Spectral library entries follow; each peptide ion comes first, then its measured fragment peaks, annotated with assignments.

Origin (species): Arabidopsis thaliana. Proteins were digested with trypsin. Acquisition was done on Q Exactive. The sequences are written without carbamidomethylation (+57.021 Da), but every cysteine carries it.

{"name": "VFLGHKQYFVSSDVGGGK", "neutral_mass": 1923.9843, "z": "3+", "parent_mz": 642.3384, "mass_to_charge": [417.246, 473.272, 487.265, 532.279, 547.300, 560.806, 564.327, 585.289, 596.353, 619.313, 634.336, 686.855, 694.336, 706.340, 711.391, 718.340, 727.387, 733.357, 755.385, 761.369, 765.889, 783.393, 805.410, 839.935, 844.393, 862.423, 864.442, 871.444, 874.458, 894.543, 913.473, 952.478, 973.453, 1086.516, 1115.546, 1120.610, 1244.580], "h": [336, 137, 78, 112, 244, 74, 68, 184, 75, 315, 72, 140, 162, 999, 67, 71, 178, 191, 100, 92, 126, 295, 636, 414, 93, 172, 71, 135, 154, 80, 357, 300, 256, 162, 342, 185, 145], "annotation": ["b4", "", "b8^2", "y6", "", "b9^2", "", "", "", "y7", "", "", "", "y8", "", "", "", "", "", "", "", "y15^2", "y9", "y16^2", "", "", "", "", "", "", "y17^2", "y10", "", "", "y11", "b9", ""]}
P(correct): 0.99

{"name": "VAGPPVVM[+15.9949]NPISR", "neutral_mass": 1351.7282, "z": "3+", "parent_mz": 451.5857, "mass_to_charge": [375.243, 403.228, 422.233, 472.291, 493.324, 511.328, 514.782, 521.310, 531.318, 563.311, 586.337, 620.393, 669.374, 733.368, 768.439, 832.438, 964.560, 1028.563], "h": [191, 119, 216, 999, 185, 314, 179, 422, 258, 398, 669, 215, 407, 328, 276, 311, 506, 558], "annotation": ["", "", "", "y4", "", "", "y9^2", "b6", "", "y10^2", "y5", "", "y6-CH4SO", "y6", "y7-CH4SO", "y7", "y9-CH4SO", "y9"]}
P(correct): 0.99